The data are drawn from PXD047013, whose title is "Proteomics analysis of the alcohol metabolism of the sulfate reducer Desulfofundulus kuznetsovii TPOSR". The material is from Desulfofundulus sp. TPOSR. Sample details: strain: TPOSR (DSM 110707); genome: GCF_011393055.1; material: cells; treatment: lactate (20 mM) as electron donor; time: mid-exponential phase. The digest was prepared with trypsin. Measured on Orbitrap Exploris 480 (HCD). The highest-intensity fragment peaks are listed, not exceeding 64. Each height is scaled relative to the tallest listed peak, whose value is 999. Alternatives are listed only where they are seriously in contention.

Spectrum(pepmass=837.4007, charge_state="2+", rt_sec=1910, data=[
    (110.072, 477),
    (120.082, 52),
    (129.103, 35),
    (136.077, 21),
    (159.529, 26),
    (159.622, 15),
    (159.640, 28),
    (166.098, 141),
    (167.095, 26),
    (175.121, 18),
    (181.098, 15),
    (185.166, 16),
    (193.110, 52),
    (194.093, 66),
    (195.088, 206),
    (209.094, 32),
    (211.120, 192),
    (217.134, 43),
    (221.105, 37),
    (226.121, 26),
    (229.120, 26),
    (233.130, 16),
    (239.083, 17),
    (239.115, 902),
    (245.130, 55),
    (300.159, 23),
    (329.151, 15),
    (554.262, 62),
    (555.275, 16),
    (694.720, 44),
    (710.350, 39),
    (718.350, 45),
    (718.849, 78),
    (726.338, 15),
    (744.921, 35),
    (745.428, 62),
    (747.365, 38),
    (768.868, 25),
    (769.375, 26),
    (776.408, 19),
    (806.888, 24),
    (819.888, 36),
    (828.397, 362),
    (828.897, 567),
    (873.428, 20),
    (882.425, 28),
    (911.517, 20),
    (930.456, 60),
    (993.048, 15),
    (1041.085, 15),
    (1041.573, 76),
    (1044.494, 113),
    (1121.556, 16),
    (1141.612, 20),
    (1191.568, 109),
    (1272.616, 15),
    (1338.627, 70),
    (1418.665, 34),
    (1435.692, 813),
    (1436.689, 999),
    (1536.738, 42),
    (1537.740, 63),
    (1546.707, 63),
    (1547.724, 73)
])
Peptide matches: {"HTPFFNGYRPQFY": "confident"}
Calculated monoisotopic mass: 1672.7787 Da; Mass error: +4.9 ppm; Cleavages seen: 10 of 12; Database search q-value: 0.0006; Precursor neutral mass: 1672.787 Da; Residues whose order the peaks leave open: P10-Q11, F12-Y13
Matched peaks: 329.151 = y2; 554.262 = y4; 710.350 = y5; 873.428 = y6; 930.456 = y7; 1044.494 = y8; 1191.568 = y9; 1338.627 = y10; 1435.692 = y11; 718.350 = y11^2; 1536.738 = y12; 768.868 = y12^2; 239.115 = b2; 1418.665 = y11-NH3; 221.105 = b2-H2O; 726.338 = b6-H2O; 211.120 = a2; 828.397 = p-H2O^2; 828.897 = p-NH3^2; 217.134 = internal PF-CO; 226.121 = internal PQ; 245.130 = internal PF; 110.072 = Imm-H; 120.082 = Imm-F; 136.077 = Imm-Y; 718.849 = y11^2+i; 769.375 = y12^2+i; 1436.689 = y11+i; 1537.740 = y12+i